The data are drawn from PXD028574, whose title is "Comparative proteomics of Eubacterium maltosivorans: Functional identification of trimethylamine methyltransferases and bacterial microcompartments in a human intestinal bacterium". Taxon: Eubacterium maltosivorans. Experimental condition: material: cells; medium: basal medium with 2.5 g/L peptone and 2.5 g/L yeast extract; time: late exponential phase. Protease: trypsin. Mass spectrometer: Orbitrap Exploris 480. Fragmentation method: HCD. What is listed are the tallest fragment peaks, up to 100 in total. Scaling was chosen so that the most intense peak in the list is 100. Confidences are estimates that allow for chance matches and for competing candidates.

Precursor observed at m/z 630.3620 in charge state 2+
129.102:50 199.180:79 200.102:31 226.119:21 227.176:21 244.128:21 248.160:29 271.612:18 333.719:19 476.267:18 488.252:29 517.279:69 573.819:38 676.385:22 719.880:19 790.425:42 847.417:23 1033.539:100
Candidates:
1) IIDKNTVEVTK - 0.99
Modified residues: none | Calculated monoisotopic mass: 1258.7133 Da | Explained intensity: 75% | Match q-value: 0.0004 | Source protein: Dihydrolipoyl dehydrogenase (lpdA, A0A4P9CBA1) | Residues: 113-123 | Precursor neutral mass: 1258.709 Da
Peaks accounted for:
129.102 y1-H2O
199.180 a2
227.176 b2
244.128 int(DK)
248.160 y2
476.267 y4
517.279 y9²⁺
573.819 y10²⁺
676.385 y6
790.425 y7
1033.539 y9